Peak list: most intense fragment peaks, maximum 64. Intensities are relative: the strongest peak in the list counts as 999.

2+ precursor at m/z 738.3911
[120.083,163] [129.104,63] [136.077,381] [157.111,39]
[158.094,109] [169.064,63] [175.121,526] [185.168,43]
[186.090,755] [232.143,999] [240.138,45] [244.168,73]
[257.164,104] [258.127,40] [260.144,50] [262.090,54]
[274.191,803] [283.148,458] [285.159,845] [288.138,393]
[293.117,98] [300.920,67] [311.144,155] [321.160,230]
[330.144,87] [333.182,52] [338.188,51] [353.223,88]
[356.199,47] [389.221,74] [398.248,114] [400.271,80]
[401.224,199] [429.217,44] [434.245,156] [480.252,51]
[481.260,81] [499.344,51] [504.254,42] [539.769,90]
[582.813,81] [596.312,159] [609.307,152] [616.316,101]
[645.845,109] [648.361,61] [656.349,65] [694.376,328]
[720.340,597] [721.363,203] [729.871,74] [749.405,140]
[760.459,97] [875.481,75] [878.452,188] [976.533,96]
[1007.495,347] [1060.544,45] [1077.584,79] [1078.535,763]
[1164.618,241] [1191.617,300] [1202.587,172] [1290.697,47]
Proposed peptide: ANVIAEETMKDVR (very strong, 99%)
Modified residues: none | Monoisotopic mass: 1474.7450 Da | Intensity explained: 48% | Bond coverage: 10 of 12 | Precursor neutral mass: 1474.768 Da | Order not fixed by the main ion series: A1-N2, M9-K10
Annotation: 157.111 y1-H2O; 158.094 a2; 169.064 b2-NH3; 175.121 y1; 186.090 b2; 257.164 a3; 260.144 int MK; 274.191 y2; 285.159 b3; 389.221 y3; 398.248 b4; 504.254 y8++; 539.769 y9++; 596.312 y10++; 645.845 y11++; 648.361 y5; 729.871 prec-NH3++; 749.405 y6; 878.452 y7; 1007.495 y8; 1078.535 y9; 1191.617 y10; 1202.587 b11; 1290.697 y11
Probably co-isolated: YFSTTDNFVRPK, 2+, precursor 737.88. Ions: 244.168 y2; 311.144 b2; 400.271 y3; 499.344 y4; 760.459 y6; 875.481 y7; 976.533 y8; 1077.584 y9; 1164.618 y10

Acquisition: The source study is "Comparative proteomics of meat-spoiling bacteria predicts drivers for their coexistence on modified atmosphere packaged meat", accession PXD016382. Proteins were subjected to digestion with trypsin. Acquired on Q Exactive HF-X with HCD.